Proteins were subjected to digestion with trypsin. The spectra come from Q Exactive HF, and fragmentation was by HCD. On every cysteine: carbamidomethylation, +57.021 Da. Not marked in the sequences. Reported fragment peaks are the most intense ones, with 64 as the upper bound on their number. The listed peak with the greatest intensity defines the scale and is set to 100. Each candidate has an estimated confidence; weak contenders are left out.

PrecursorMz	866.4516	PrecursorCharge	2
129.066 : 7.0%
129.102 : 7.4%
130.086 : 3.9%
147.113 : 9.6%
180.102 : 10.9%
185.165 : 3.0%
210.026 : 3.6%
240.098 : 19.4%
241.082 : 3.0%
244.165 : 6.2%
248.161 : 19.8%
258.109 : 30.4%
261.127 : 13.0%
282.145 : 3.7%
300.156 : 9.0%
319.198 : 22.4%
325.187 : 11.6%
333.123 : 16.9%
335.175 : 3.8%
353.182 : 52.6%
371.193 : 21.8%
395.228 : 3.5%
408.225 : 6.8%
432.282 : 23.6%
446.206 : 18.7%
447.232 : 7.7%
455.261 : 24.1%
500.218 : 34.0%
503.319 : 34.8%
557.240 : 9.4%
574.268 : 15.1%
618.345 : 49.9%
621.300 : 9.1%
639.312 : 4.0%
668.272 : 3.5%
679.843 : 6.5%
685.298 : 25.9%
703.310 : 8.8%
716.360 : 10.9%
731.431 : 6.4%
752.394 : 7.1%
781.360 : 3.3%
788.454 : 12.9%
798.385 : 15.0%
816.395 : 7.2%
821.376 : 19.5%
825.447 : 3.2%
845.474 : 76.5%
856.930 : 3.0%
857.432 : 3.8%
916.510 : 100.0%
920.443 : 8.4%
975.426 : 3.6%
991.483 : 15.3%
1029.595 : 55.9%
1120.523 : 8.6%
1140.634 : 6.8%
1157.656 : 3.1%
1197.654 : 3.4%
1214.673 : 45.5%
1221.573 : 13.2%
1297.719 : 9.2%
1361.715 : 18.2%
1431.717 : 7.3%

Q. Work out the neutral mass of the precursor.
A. Neutral mass = 2 × (m/z − 1.00728) = 1730.889 Da.

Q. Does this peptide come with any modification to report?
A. Reportable modification: yes; oxidation on M4 and deamidation on N12.

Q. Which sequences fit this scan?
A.
* EQLM[+15.9949]GQIAGGIN[+0.9840]ALATK: 99%

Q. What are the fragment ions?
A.
int AG 129.066
y1-H2O 129.102
y1-NH3 130.086
y1 147.113
b2-H2O 240.098
b2-NH3 241.082
y2 248.161
b2 258.109
int LM[+15.9949] 261.127
int IN[+0.9840]A 300.156
y3 319.198
int M[+15.9949]GQ 333.123
b3-H2O 353.182
b3 371.193
y4 432.282
int QLM[+15.9949]G 446.206
b4-H2O 500.218
y5 503.319
b5-H2O 557.240
y6 618.345
b6-CH4SO 639.312
b6-H2O 685.298
b6 703.310
y7 731.431
b7-CH4SO 752.394
y8 788.454
b7-H2O 798.385
b7 816.395
y9 845.474
y10 916.510
y11 1029.595
y12-NH3 1140.634
y12 1157.656
y13-NH3 1197.654
y13 1214.673
y14-CH4SO 1297.719
y14 1361.715

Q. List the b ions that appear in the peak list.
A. b2, b3, b6 and b7.